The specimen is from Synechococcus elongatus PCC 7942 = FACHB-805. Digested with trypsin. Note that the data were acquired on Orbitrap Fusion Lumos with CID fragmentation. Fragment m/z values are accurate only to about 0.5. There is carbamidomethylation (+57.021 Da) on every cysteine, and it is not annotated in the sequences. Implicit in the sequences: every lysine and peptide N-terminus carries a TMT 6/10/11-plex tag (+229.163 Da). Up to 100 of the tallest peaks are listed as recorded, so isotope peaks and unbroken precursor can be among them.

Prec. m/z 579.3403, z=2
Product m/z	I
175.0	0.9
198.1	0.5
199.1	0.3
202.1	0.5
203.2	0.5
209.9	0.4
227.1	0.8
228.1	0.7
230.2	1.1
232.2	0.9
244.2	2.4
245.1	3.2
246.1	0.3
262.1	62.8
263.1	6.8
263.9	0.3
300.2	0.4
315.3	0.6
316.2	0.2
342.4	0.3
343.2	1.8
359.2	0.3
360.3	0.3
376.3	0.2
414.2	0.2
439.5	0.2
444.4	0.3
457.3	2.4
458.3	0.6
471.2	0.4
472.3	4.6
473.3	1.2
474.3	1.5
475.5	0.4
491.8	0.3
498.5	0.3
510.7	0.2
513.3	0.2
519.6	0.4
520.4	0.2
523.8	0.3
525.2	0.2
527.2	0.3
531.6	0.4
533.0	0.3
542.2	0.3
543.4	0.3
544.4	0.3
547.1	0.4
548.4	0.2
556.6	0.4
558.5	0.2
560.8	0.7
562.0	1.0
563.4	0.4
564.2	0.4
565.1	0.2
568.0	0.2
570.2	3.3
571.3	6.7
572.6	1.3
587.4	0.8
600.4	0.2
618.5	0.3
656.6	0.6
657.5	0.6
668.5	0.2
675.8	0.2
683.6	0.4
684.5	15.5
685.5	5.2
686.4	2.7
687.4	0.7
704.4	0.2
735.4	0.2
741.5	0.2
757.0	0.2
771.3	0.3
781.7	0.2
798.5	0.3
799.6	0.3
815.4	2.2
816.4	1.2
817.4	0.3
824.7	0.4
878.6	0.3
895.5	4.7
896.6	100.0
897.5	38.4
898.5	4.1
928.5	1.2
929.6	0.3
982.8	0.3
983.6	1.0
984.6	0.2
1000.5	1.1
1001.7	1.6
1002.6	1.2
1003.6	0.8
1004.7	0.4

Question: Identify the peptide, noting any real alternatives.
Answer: LEVIPDSR (high, 99%)

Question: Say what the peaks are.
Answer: 244.2 y2-H2O, 245.1 y2-NH3, 262.1 y2, 457.3 y4-NH3, 458.3 y4-NH3 isotope, 472.3 b2, 473.3 b2 isotope, 571.3 b3, 684.5 b4, 685.5 b4 isotope, 815.4 y7, 816.4 y7 isotope, 896.6 b6, 897.5 b6 isotope